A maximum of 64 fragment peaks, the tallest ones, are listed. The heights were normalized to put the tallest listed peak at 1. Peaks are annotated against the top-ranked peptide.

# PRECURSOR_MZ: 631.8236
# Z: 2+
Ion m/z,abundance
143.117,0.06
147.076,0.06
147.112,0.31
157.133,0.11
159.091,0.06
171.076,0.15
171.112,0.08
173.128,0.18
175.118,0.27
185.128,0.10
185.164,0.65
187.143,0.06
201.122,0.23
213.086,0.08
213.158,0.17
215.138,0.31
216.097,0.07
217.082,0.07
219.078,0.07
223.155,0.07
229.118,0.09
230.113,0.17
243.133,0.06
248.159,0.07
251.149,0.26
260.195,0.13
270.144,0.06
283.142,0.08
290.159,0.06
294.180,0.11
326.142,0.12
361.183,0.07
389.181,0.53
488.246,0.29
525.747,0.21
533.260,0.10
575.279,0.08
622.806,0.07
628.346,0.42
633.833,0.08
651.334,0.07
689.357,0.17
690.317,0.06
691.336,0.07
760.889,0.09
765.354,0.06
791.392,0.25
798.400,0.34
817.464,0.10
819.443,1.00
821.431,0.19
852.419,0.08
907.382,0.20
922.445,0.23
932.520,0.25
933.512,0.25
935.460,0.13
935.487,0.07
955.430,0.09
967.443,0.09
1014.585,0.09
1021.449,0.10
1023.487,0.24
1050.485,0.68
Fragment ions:
mz,ion
147.112,y1 +K
294.180,y2 +F
651.334,y5 +VEE
798.400,y6 +F
935.460,y7 +H
1050.485,y8 +N[Deamidated]
525.747,y8 2+
575.279,y9 2+ +V
213.158,b2 +LV
185.164,a2
Best candidate: LVN[Deamidated]HFVEEFK (99%)
PTMs: deamidation on N3
Elemental formula: C60H87N13O17
Calculated monoisotopic mass: 1261.6343 Da
Bonds covered: 7 of 9
Taxon: Homo sapiens

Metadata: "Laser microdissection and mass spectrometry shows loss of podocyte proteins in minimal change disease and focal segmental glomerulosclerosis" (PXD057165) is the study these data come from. Taxonomy: Homo sapiens. Digestion was done with trypsin. Instrument of acquisition: Q Exactive.